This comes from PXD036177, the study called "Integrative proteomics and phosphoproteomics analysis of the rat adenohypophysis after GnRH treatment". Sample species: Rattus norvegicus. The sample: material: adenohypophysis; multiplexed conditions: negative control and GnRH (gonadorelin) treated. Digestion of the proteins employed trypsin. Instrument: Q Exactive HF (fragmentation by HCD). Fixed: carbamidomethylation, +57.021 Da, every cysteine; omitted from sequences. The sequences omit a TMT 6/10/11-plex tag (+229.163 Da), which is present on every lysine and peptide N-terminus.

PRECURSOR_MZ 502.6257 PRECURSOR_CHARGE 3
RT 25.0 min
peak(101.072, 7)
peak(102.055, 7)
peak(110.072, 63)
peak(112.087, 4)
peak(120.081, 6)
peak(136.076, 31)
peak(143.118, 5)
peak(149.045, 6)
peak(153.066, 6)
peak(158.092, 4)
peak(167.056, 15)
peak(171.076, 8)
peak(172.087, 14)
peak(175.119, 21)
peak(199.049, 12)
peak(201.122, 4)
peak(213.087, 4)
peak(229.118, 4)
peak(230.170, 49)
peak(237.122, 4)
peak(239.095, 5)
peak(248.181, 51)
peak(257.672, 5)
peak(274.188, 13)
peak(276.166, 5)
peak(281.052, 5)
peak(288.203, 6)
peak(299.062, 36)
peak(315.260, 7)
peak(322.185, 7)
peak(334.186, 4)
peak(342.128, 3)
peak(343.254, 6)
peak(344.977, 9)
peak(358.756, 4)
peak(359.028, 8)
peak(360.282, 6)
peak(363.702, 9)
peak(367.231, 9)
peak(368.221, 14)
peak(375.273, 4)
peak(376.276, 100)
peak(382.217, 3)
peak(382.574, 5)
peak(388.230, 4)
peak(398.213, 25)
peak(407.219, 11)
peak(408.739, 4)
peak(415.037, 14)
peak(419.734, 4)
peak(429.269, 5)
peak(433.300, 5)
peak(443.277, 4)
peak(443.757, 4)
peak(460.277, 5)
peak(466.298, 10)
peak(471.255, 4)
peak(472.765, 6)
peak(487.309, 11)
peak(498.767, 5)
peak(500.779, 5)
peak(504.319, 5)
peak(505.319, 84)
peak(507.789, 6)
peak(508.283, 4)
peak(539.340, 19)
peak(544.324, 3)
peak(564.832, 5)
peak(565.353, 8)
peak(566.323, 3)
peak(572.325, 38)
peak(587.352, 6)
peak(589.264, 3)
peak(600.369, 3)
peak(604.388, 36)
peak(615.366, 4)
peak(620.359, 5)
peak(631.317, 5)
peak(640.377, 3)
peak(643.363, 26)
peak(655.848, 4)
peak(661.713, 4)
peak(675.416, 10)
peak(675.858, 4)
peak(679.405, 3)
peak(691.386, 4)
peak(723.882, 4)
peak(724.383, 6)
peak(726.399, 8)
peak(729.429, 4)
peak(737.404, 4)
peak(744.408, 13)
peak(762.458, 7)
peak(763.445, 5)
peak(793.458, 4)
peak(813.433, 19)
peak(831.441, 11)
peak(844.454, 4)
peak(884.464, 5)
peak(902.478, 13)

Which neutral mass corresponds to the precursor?
It is 1504.855 Da, since (m/z − 1.00728) × 3 gives that value.

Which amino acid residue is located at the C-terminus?
Lysine (K)

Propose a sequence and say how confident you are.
{"VGGEATSAVEK": 0.99}

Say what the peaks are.
102.055: immonium E | 230.170: tag ion | 376.276: y1 | 443.277: b3 | 487.309: y2-18 | 505.319: y2 | 572.325: b4 | 604.388: y3 | 615.366: a5 | 643.363: b5 | 726.399: b6-18 | 744.408: b6 | 762.458: y5 | 813.433: b7-18 | 831.441: b7 | 884.464: b8-18 | 902.478: b8

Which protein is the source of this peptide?
CDKN2AIP N-terminal-like protein (Cdkn2aipnl, Q5RK03), residues 2 to 12 (not unique: other genes encoding it, 1).